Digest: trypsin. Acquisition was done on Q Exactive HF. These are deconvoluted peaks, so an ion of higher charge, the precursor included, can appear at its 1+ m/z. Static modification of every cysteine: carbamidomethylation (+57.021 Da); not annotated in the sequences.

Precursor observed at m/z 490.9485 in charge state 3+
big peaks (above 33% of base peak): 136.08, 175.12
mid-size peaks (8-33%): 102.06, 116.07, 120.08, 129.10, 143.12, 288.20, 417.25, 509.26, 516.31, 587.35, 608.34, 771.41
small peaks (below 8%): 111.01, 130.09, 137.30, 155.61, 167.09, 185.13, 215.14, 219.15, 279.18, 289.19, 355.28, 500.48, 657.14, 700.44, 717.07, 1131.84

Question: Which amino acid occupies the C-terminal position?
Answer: It is arginine (R).

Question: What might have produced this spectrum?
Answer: KPAPDVYLAVLER
Estimated probability: 99%

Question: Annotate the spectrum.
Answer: 102.06 (E immonium); 136.08 (Y immonium); 175.12 (y1); 185.13 (int LA); 279.18 (b3-H2O); 417.25 (y3); 509.26 (b5); 516.31 (y4); 587.35 (y5); 608.34 (b6); 700.44 (y6); 771.41 (b7)